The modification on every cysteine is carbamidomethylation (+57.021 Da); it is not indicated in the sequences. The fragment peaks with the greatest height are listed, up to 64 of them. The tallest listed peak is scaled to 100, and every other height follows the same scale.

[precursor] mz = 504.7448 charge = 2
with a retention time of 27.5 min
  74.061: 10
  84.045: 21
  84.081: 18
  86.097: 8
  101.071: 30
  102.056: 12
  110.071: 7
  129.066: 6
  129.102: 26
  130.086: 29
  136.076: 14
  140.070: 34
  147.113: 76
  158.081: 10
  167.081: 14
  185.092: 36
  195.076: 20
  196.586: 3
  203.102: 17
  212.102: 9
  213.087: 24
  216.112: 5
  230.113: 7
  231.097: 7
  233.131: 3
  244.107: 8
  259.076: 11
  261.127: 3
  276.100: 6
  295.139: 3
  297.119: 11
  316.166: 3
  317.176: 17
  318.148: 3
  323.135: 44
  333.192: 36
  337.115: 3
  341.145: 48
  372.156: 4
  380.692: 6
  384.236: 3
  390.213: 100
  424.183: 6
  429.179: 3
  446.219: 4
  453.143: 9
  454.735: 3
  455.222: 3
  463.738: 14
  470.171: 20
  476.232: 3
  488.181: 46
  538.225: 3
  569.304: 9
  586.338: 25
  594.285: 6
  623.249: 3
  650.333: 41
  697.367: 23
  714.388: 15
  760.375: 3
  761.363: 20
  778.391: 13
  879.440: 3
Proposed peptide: ETQM(+15.99)LGWK
Match confidence: very high
Calculated monoisotopic mass: 1007.4746 Da | Precursor mass error: +0.4 ppm | Share of listed intensity explained: 65% | Bonds covered: 6 of 7 | Species: Sordaria macrospora | Neutral mass: 1007.475 Da | Residues whose order the peaks leave open: M4-L5
Annotated peaks:
  74.061: 10 <imm. T>
  84.045: 21 <imm. E-H2O>
  84.081: 18 <imm. K-NH3>
  86.097: 8 <imm. L/I>
  101.071: 30 <imm. Q>
  102.056: 12 <a1>
  110.071: 7 <unknown>
  129.066: 6 <unknown>
  129.102: 26 <y1-H2O>
  130.086: 29 <y1-NH3>
  136.076: 14 <unknown>
  140.070: 34 <unknown>
  147.113: 76 <y1>
  158.081: 10 <unknown>
  167.081: 14 <unknown>
  185.092: 36 <unknown>
  195.076: 20 <unknown>
  196.586: 3 <unknown>
  203.102: 17 <a2>
  212.102: 9 <internal-TQ-H2O>
  213.087: 24 <b2-H2O>
  216.112: 5 <internal-GW-CO>
  230.113: 7 <internal-TQ>
  231.097: 7 <b2>
  233.131: 3 <internal-M(+15.99)L-CO>
  244.107: 8 <internal-GW>
  259.076: 11 <unknown>
  261.127: 3 <internal-M(+15.99)L>
  276.100: 6 <internal-QM(+15.99)>
  295.139: 3 <unknown>
  297.119: 11 <unknown>
  316.166: 3 <y2-NH3>
  317.176: 17 <unknown>
  318.148: 3 <internal-M(+15.99)LG>
  323.135: 44 <unknown>
  333.192: 36 <y2>
  337.115: 3 <unknown>
  341.145: 48 <b3-H2O>
  372.156: 4 <unknown>
  380.692: 6 <unknown>
  384.236: 3 <unknown>
  390.213: 100 <y3>
  424.183: 6 <unknown>
  429.179: 3 <unknown>
  446.219: 4 <unknown>
  453.143: 9 <unknown>
  454.735: 3 <unknown>
  455.222: 3 <unknown>
  463.738: 14 <unknown>
  470.171: 20 <unknown>
  476.232: 3 <unknown>
  488.181: 46 <b4-H2O>
  538.225: 3 <unknown>
  569.304: 9 <unknown>
  586.338: 25 <y5-CH4SO>
  594.285: 6 <unknown>
  623.249: 3 <unknown>
  650.333: 41 <y5>
  697.367: 23 <unknown>
  714.388: 15 <y6-CH4SO>
  760.375: 3 <unknown>
  761.363: 20 <y6-NH3>
  778.391: 13 <y6>
  879.440: 3 <y7>

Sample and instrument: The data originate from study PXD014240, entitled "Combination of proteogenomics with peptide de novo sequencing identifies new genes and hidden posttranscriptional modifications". The sample was prepared from Sordaria macrospora. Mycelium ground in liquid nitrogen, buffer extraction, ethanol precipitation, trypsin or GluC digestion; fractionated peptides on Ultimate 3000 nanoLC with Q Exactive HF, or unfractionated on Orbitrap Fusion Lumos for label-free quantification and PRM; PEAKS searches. Conditions of this sample: strain: R19027 (wild type); genotype: wild type; genome: PRJNA391581; material: mycelium; time: 7 days; medium: BMM liquid medium; method: trypsin digestion, pH 8. The proteins underwent trypsin digestion.